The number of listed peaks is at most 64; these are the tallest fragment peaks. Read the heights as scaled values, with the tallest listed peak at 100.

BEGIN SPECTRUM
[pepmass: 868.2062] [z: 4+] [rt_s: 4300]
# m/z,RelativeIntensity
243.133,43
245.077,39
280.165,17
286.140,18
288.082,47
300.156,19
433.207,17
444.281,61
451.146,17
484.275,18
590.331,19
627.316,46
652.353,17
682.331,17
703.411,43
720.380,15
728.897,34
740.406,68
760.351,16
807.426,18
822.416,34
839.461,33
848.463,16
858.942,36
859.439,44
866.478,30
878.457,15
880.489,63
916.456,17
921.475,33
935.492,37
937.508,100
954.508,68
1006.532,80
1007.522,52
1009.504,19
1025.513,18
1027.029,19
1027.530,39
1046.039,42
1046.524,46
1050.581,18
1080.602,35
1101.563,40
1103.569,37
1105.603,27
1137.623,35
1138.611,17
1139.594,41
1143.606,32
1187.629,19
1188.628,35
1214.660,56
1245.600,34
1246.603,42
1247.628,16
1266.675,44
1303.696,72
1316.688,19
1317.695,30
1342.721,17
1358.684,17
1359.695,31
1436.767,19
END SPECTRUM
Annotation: y4+ (444.281); y7+ (866.478); y8+ (937.508); y9+ (1050.581); y10+ (1137.623); y11+ (1266.675); y13+ (1436.767); y18++ (1007.522); b6+ (627.316); b7+ (740.406); b8+ (839.461); b9+ (954.508); b10+ (1101.563); b11+ (1214.660); b13++ (728.897); b16++ (878.457); b19++ (1046.039); b27+++ (1009.504); y7-H2O+ (848.463); b13-NH3++ (720.380); b25-NH3++ (1358.684); int. DGL (286.140); int. PTT (300.156)
Best candidate: RDNIAGLVDFLKNPTTYDGLESIAEVH[Carbamidomethyl]PSIK 0.45 / RDNIAGLVDFLKNPTTYDGLESIAE[Carbamidomethyl]VHPSIK 0.25
The fragments leave the site open.

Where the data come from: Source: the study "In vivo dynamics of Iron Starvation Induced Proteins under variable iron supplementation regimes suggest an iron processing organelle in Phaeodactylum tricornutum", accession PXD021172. The analysed material came from Phaeodactylum tricornutum. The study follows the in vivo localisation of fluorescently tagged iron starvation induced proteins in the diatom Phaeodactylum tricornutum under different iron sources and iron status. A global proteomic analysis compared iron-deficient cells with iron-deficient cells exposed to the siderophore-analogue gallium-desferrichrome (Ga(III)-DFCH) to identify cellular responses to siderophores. The sample: material: cells. Peptides were generated by digestion with trypsin. The instrument in this experiment was Q Exactive Plus.